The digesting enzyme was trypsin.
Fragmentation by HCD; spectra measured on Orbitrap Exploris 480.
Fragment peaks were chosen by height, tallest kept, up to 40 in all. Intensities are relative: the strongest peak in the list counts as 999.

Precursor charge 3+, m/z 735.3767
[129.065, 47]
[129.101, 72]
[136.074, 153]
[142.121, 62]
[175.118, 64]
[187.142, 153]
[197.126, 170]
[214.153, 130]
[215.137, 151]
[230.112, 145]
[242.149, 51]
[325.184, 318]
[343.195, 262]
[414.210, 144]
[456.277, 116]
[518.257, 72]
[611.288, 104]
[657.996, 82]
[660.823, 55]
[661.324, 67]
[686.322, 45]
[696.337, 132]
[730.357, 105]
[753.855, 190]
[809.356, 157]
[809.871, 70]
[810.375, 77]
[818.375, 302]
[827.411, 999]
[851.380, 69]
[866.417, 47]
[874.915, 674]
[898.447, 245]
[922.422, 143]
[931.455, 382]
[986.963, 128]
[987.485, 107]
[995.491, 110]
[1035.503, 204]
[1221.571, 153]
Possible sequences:
1) LTQILEDAVGEHAPPMVNNR [0.99]
PTMs: none; Elemental formula: C94H154N28O31S; Theoretical neutral mass: 2203.1056 Da; Mass error: +1.2 ppm; Order not shown by the fragments: L1-T2, G10-E11, P15-N19
Matched peaks: 175.118: y1 | 187.142: a2 | 197.126: b2-H2O | 214.153: int(QI-CO) | 215.137: b2 | 230.112: int(TQ) | 242.149: int(QI) | 325.184: b3-H2O | 343.195: b3 | 414.210: y7^2 | 456.277: b4 | 518.257: y9^2 | 611.288: y11^2 | 660.823: y12^2 | 661.324: y12^2 M+1 | 696.337: y13^2 | 730.357: y6 | 753.855: y14^2 | 809.871: y15-NH3^2 | 810.375: y7-NH3 | 818.375: y15^2 | 827.411: y7 | 874.915: y16^2 | 898.447: y8 | 931.455: y17^2 | 986.963: y18-NH3^2 | 995.491: y18^2 | 1035.503: y9 | 1221.571: y11